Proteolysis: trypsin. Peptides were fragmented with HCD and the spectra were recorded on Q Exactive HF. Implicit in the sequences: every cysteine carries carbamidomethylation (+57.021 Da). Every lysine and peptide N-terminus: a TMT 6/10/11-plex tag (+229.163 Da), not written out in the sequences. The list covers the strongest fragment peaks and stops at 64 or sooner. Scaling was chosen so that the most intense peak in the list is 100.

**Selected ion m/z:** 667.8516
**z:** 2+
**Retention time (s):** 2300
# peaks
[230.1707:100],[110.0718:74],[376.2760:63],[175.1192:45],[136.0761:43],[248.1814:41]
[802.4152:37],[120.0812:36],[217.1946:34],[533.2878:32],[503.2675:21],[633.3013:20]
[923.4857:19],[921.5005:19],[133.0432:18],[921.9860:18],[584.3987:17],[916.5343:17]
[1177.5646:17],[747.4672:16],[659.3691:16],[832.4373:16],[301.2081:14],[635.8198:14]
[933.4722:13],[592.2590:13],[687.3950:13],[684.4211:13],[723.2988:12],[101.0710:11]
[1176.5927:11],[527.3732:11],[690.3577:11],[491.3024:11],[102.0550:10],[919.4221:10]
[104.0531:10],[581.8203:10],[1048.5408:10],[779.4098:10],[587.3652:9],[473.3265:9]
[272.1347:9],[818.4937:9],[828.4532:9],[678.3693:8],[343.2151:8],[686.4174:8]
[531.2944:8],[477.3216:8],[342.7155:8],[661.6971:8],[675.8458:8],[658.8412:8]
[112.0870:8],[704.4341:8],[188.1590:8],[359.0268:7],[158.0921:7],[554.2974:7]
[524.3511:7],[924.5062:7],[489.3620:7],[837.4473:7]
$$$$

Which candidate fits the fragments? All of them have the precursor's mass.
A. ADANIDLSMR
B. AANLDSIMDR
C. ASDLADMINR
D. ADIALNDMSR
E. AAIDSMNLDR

The answer is C, ASDLADMINR.

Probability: 99%
Explained peaks:
Imm-M	104.0531
Imm-R-17	112.0870
y1-17	158.0921
y1	175.1192
cleaved tag	230.1707
y2-17	272.1347
b1	301.2081
b3	503.2675
y4	533.2878
precursor-18^2	658.8412
b5	687.3950
b6	802.4152
y7	832.4373